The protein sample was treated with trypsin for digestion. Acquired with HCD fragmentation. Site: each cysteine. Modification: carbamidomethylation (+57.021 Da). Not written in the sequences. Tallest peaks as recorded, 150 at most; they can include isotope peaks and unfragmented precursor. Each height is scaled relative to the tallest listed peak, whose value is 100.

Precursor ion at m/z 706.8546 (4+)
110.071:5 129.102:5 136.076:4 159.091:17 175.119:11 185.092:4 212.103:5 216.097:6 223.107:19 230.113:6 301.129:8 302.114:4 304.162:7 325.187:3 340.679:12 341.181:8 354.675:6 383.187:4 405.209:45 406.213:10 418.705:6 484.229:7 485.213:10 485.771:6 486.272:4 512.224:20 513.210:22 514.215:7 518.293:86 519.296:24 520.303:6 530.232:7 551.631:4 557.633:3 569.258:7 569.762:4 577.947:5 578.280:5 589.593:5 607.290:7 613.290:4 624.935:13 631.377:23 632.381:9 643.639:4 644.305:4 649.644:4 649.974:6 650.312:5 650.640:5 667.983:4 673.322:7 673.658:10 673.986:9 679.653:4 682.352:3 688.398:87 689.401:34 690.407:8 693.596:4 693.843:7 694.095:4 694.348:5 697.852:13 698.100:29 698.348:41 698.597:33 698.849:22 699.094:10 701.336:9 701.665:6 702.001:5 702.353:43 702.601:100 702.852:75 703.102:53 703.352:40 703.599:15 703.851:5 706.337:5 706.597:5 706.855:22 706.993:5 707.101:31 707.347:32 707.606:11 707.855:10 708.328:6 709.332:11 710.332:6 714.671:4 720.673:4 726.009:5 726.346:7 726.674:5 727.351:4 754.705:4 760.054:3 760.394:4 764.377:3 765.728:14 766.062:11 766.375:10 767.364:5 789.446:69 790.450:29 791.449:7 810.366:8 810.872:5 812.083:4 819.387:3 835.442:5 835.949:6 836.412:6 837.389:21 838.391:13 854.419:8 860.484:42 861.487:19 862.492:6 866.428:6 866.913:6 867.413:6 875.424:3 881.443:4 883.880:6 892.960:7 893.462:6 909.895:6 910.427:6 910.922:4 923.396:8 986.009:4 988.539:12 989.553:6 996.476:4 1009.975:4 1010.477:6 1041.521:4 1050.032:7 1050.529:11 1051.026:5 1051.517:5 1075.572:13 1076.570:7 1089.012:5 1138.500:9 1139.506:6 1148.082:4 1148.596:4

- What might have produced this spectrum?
  QTYHPVGAWDSKEHLSQATGILTER
How sure: 99%

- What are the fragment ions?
  y1 175.12; y2 304.16; y3 405.21; y4 518.29; y5 631.38; y6 688.40; y7 789.45; y8 860.48; y9 988.54; y10 1075.57; y15^2 835.44; y16^2 892.96; y17^2 986.01; y19^2 1050.03; y21^2 1148.08; y21^3 765.73; b2 230.11; b4 530.23; b8 854.42; b15^2 875.42; y9-H2O^2 485.77; y19-NH3^2 1041.52; b2-H2O 212.10; b4-H2O 512.22; b4-NH3 513.21; b6-NH3 709.33; b6-H2O^2 354.68; b7-H2O^2 383.19; b8-H2O 836.41; b8-NH3 837.39; b8-H2O^2 418.71; b10-NH3 1138.50; b10-H2O^2 569.26; b14-NH3^2 810.37; b15-NH3^2 866.91; b16-NH3^2 910.43; b18-NH3^2 1009.98; b20-NH3^2 1089.01; p-H2O^4 702.35; p-NH3^4 702.60; p^4 706.86; internal SQ 216.10; internal YH 301.13; internal WD 302.11; internal PVGA 325.19; imm H 110.07; imm Y 136.08; imm W 159.09; y3 13C 406.21; y9-H2O^2 13C 486.27; b4-NH3 13C 514.22; y4 13C 519.30; y4 13C2 520.30; b10-H2O^2 13C 569.76; y5 13C 632.38; y6 13C 689.40; y6 13C2 690.41; p-NH3^4 13C 702.85; p-NH3^4 13C2 703.10; p-NH3^4 13C3 703.35; p^4 13C 707.10; p^4 13C2 707.35; b6-NH3 13C 710.33; y21^3 13C 766.06; y7 13C 790.45; y7 13C2 791.45; b14-NH3^2 13C 810.87; y15^2 13C 835.95; b8-NH3 13C 838.39; y8 13C 861.49; y8 13C2 862.49; b15-NH3^2 13C 867.41; y16^2 13C 893.46; b16-NH3^2 13C 910.92; b18-NH3^2 13C 1010.48; y19^2 13C 1050.53; y19^2 13C2 1051.03; y10 13C 1076.57; b10-NH3 13C 1139.51

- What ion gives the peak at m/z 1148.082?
  That's y21^2 at m/z 1148.082, in other words the last 21 residues (PVGAWDSKEHLSQATGILTER), charge 2+.

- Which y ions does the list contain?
  y1, y2, y3, y4, y5, y6, y7, y8, y9, y10, y15, y16, y17, y19 and y21.

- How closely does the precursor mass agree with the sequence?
  Computed m/z 706.8558, giving -1.7 ppm error.